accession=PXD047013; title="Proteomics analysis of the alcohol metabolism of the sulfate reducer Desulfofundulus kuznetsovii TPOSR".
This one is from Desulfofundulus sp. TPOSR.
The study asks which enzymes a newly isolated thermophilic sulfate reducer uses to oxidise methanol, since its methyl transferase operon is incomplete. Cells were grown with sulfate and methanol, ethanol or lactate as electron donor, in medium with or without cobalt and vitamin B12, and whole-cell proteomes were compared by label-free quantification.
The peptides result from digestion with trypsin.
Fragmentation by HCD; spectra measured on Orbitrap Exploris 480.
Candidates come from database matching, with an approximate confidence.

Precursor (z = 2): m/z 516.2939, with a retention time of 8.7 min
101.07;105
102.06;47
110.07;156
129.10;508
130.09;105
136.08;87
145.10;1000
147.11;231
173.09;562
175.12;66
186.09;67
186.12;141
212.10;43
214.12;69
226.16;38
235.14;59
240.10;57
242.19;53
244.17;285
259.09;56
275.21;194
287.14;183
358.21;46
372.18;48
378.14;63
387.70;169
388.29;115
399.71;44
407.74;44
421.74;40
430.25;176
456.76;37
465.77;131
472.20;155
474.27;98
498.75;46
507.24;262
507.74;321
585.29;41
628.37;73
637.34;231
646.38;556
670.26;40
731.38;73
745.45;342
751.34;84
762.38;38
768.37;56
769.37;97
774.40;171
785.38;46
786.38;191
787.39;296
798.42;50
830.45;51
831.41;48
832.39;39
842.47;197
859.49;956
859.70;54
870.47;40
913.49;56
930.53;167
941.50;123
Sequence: TANVEEIKK 99%
Modified residues: none; Molecular formula: C44H78N12O16; Calculated mass: 1030.5659 Da; Error: +7.1 ppm; Cleavages seen: 7 of 8; Cleavage: one end was not made by the enzyme; Order not fixed by the main ion series: none
Assigned peaks: 147.11 = y1, 275.21 = y2, 388.29 = y3, 646.38 = y5, 745.45 = y6, 859.49 = y7, 430.25 = y7(2+), 930.53 = y8, 465.77 = y8(2+), 173.09 = b2, 287.14 = b3, 129.10 = y1-18, 130.09 = y1-17, 628.37 = y5-18, 842.47 = y7-17, 421.74 = y7-17(2+), 913.49 = y8-17, 456.76 = y8-18(2+), 145.10 = a2, 186.09 = internal-AN, 186.12 = internal-NV-28, 214.12 = internal-NV, 242.19 = internal-IK, 259.09 = internal-EE, 372.18 = internal-EEI, 472.20 = internal-NVEE, 102.06 = immonium E